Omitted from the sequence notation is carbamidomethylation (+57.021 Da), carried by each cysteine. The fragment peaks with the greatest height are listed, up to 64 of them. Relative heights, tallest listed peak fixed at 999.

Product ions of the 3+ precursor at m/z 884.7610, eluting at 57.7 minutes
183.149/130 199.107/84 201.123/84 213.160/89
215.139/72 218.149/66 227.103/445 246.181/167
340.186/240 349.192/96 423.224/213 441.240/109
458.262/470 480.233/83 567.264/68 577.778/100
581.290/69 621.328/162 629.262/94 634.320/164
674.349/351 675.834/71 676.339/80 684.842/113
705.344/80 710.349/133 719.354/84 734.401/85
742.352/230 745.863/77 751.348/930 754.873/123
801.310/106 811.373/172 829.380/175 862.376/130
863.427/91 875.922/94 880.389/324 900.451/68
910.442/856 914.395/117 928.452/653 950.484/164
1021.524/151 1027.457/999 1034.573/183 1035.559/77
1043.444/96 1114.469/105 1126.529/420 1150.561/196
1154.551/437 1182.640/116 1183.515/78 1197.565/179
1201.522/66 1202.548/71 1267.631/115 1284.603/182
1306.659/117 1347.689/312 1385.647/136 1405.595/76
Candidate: AYHEQLSVPEITSAVFEPSSMMAK [almost certain]
PTMs: none | Calculated mass: 2651.2611 Da | Mass error: +0.0 ppm | Intensity explained: 64% | Backbone bonds with an ion: 16 of 23 | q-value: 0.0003 | Precursor neutral mass: 2651.261 Da
Fragment ions:
m/z 199.107: internal PE-28
m/z 201.123: y2-17
m/z 215.139: internal IT
m/z 218.149: y2
m/z 227.103: internal PE
m/z 340.186: internal PEI
m/z 349.192: y3
m/z 480.233: y4
m/z 567.264: y5
m/z 577.778: b10^2
m/z 629.262: b5
m/z 634.320: b11^2
m/z 675.834: b12-18^2
m/z 676.339: b12-17^2
m/z 684.842: b12^2
m/z 719.354: b13-18^2
m/z 742.352: b6
m/z 751.348: y7
m/z 754.873: b14-18^2
m/z 811.373: b7-18
m/z 829.380: b7
m/z 862.376: y8-18
m/z 880.389: y8
m/z 910.442: b8-18
m/z 928.452: b8
m/z 1027.457: y9
m/z 1126.529: y10
m/z 1154.551: b10
m/z 1197.565: y11
m/z 1267.631: b11
m/z 1284.603: y12
m/z 1385.647: y13

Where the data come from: Proteolysis was carried out with trypsin. Measurements were performed with Q Exactive HF as the instrument.